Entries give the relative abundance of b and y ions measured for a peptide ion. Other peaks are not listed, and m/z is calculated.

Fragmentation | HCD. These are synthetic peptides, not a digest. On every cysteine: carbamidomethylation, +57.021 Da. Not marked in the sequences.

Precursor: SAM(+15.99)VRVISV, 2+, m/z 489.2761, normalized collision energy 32
(118.086;50) y1
(159.076;34) b2
(205.118;100) y2
(281.144;20) b5^2+
(306.112;15) b3
(330.679;15) b6^2+
(561.281;38) b5
(573.372;26) y5
(660.350;62) b6
(672.440;51) y6
(773.434;61) b7
(819.476;54) y7
(860.466;23) b8

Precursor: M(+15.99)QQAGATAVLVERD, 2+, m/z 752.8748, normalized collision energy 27
(276.101;75) b2
(290.146;11) y2
(404.160;63) b3
(419.188;34) y3
(475.197;42) b4
(518.257;32) y4
(532.218;7) b5
(603.255;12) b6
(615.328;4) y12^2+
(631.341;47) y5
(679.357;1) y13^2+
(686.356;5) b13^2+
(704.303;6) b7
(730.409;23) y6
(775.340;5) b8
(801.446;27) y7
(874.409;8) b9
(902.494;46) y8
(973.531;19) y9
(987.493;6) b10
(1030.553;100) y10
(1086.561;4) b11
(1101.590;85) y11
(1215.604;1) b12
(1229.648;55) y12
(1357.707;2) y13

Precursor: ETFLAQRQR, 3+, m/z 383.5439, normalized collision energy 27
(175.119;5) y1
(230.143;2) y3^2+
(294.172;10) y4^2+
(303.178;2) y2
(329.691;100) y5^2+
(386.233;90) y6^2+
(459.767;84) y7^2+
(510.291;12) y8^2+

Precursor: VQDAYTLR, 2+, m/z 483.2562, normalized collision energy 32
(175.119;10) y1
(228.134;16) b2
(288.203;4) y2
(343.161;6) b3
(389.251;15) y3
(552.314;16) y4
(623.351;34) y5
(738.378;100) y6
(866.437;16) y7

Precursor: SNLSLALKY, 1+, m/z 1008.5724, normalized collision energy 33
(182.081;10) y1
(202.082;94) b2
(310.176;97) y2
(315.166;89) b3
(402.198;65) b4
(423.260;36) y3
(494.297;35) y4
(515.282;32) b5
(586.320;100) b6
(607.381;14) y5
(694.413;12) y6
(699.404;19) b7
(827.499;17) b8

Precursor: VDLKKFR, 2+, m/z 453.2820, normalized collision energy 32
(175.119;47) y1
(215.103;22) b2
(289.692;21) y4^2+
(322.187;21) y2
(328.187;3) b3
(346.234;77) y5^2+
(403.748;55) y6^2+
(450.282;100) y3
(578.377;70) y4
(691.461;45) y5
(806.488;43) y6

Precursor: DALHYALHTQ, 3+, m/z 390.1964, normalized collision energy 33
(147.076;85) y1
(187.071;35) b2
(248.124;77) y2
(385.183;60) y3
(435.217;100) y7^2+
(437.214;12) b4
(491.759;20) y8^2+
(498.267;25) y4
(527.277;5) y9^2+
(569.304;35) y5
(600.278;5) b5
(671.315;10) b6
(732.367;55) y6
(784.399;5) b7
(869.426;8) y7

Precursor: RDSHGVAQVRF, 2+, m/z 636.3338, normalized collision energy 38
(166.086;24) y1
(272.135;64) b2
(277.128;25) b5^2+
(322.187;10) y2
(326.662;30) b6^2+
(359.167;10) b3
(362.180;50) b7^2+
(426.210;100) b8^2+
(457.254;19) y8^2+
(475.744;12) b9^2+
(496.226;29) b4
(553.248;18) b5
(553.794;63) b10^2+
(558.283;11) y10^2+
(620.352;27) y5
(652.316;23) b6
(719.420;12) y6
(723.353;46) b7
(776.441;63) y7
(851.412;41) b8
(913.500;25) y8
(950.480;22) b9
(1000.532;67) y9
(1115.559;19) y10

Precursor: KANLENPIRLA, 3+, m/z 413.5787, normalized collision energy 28
(200.139;4) b2
(203.139;4) y2
(278.658;4) b5^2+
(285.192;100) y5^2+
(314.182;13) b3
(342.214;5) y6^2+
(359.240;21) y3
(427.266;46) b4
(472.324;28) y4
(518.799;2) b9^2+
(556.309;26) b5
(569.377;80) y5
(670.352;11) b6
(683.420;16) y6

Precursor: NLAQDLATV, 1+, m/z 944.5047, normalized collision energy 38
(219.134;5) y2
(228.134;100) b2
(299.171;58) b3
(427.230;4) b4
(542.257;11) b5
(655.341;3) b6

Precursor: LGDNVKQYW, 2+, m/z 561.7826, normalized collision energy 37
(171.113;26) b2
(205.097;100) y1
(286.140;14) b3
(368.160;20) y2
(400.183;18) b4
(499.251;17) b5
(624.314;40) y4
(627.346;8) b6
(723.382;5) y5
(755.405;26) b7
(837.425;4) y6
(918.468;6) b8
(1009.474;6) y8

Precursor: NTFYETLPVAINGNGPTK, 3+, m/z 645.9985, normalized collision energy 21
(147.113;5) y1
(216.098;26) b2
(363.166;11) b3
(400.717;21) y8^2+
(436.235;11) y9^2+
(516.278;11) y5
(534.296;100) y11^2+
(573.299;47) y6
(687.342;89) y7
(800.426;42) y8
(869.404;16) b7
(871.463;53) y9
(970.532;11) y10
(1067.584;21) y11
(1136.562;11) b10